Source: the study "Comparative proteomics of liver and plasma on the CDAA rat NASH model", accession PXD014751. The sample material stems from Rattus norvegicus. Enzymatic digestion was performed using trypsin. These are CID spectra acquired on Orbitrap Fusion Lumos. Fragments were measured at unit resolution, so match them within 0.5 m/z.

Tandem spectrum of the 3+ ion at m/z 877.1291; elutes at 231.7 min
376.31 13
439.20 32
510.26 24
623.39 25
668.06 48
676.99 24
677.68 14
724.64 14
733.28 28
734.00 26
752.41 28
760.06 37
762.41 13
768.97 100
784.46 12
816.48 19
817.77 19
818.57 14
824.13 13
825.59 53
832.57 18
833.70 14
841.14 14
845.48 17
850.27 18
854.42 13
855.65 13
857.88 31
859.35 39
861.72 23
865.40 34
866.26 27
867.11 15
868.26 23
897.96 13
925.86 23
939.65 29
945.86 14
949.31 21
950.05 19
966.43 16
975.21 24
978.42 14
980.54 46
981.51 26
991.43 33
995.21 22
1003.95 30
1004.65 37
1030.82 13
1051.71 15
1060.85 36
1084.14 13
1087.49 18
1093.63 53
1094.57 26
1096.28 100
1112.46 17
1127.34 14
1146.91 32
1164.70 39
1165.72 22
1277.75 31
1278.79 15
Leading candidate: DYQELMNTK[TMT6plex]LALDLEIATYR
Conf.: 99%
Modified residues: a TMT 6/10/11-plex tag on K9; Monoisotopic mass: 2628.3672 Da; Error: -0.7 ppm; Intensity explained: 59%; Backbone bonds with an ion: 13 of 19; Order not shown by the fragments: D1-Q3, E4-L5, N7-K9, Y19-R20
Marked peaks:
376.31 13 ?
439.20 32 y3
510.26 24 y4
623.39 25 y5
668.06 48 ?
676.99 24 b9++
677.68 14 ?
724.64 14 b10-H2O++
733.28 28 ?
734.00 26 ?
752.41 28 y6
760.06 37 b11-H2O++
762.41 13 b6-H2O
768.97 100 b11++
784.46 12 ?
816.48 19 b12-H2O++
817.77 19 ?
818.57 14 ?
824.13 13 ?
825.59 53 b12++
832.57 18 ?
833.70 14 ?
841.14 14 ?
845.48 17 ?
850.27 18 ?
854.42 13 ?
855.65 13 ?
857.88 31 ?
859.35 39 ?
861.72 23 ?
865.40 34 y7
866.26 27 ?
867.11 15 ?
868.26 23 ?
897.96 13 ?
925.86 23 y14++
939.65 29 b14++
945.86 14 ?
949.31 21 ?
950.05 19 ?
966.43 16 ?
975.21 24 ?
978.42 14 b8-NH3
980.54 46 y8
981.51 26 y8 M+1
991.43 33 y15++
995.21 22 b15-H2O++
1003.95 30 ?
1004.65 37 ?
1030.82 13 ?
1051.71 15 b16-H2O++
1060.85 36 b16++
1084.14 13 ?
1087.49 18 ?
1093.63 53 y9
1094.57 26 y9 M+1
1096.28 100 b17++
1112.46 17 y17++
1127.34 14 ?
1146.91 32 b18++
1164.70 39 y10
1165.72 22 y10 M+1
1277.75 31 y11
1278.79 15 y11 M+1